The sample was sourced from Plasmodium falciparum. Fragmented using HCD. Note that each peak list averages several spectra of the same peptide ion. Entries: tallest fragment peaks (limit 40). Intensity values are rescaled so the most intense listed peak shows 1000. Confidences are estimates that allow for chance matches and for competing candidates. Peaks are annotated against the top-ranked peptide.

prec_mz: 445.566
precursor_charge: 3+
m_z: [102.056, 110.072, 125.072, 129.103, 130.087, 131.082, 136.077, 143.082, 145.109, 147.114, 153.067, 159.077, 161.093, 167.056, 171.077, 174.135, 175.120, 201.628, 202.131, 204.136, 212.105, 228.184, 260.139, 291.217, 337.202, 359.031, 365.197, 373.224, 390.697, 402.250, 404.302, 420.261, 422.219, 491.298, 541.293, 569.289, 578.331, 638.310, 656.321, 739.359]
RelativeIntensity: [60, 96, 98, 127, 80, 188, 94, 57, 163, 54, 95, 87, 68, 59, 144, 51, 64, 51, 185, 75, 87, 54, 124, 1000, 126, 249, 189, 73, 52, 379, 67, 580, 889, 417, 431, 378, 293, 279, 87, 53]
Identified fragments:
291.217	y1 +K(+144.10)
420.261	y2 +E
491.298	y3 +A
578.331	y4 +S
202.131	b1 +(+144.10)-G
365.197	b2 +Y
422.219	b3 +G
569.289	b4 +F
656.321	b5 +S
402.250	y2-H2O
201.628	y2-H2O++
638.310	b5-H2O
739.359	b6-H2O
174.135	a1
337.202	a2
541.293	a4
131.082	internal SA-CO
159.077	internal SA
102.056	imm(E)
136.077	imm(Y)
145.109	intact tag
Candidates, best first: {"(+144.10)-GYGFSTSAEK(+144.10)": "confident, 99%"}
PTMs: an iTRAQ 4-plex tag on the N-terminus and an iTRAQ 4-plex tag on K10
Chemical formula: C54[13C]6H91N13[15N]2O19
Matched intensity: 78%
Cleavages seen: 9 of 9
Source protein: Actin-1 (ACT1, Q8I4X0)
Protein positions: 198-207
Stretches of unproven order: none